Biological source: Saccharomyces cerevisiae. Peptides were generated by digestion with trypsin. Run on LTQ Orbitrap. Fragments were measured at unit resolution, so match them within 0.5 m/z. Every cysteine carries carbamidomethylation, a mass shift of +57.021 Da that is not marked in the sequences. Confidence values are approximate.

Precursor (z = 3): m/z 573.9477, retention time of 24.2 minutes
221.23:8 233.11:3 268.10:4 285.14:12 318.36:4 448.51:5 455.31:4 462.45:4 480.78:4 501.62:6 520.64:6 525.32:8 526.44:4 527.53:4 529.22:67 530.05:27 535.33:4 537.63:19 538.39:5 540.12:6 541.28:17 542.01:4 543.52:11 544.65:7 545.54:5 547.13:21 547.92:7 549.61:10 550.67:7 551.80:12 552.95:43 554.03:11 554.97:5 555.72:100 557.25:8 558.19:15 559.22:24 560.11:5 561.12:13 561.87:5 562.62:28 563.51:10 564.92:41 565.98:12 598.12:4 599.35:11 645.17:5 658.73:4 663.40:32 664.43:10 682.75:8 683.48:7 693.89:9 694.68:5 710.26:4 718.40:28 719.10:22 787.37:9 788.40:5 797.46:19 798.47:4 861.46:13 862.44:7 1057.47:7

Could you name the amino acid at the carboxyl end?
It is lysine (K).

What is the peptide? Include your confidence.
M[Oxidation]HAVAHPYGSLQGSDK[Label:13C(6)]
Reliability: probable
Runners-up: MH[Oxidation]AVAHPYGSLQGSDK[Label:13C(6)] [outside chance]

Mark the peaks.
b_2 (285.14); b_4 (455.31); b_8²⁺ (462.45); y_9²⁺ (480.78); y_10²⁺ (529.22); y_11²⁺ (598.12); b_6 (663.40); b_6+i (664.43); y_15²⁺ (787.37); y_8 (797.46); y_8+i (798.47); y_10 (1057.47)

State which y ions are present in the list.
y8, y9, y10, y11 and y15.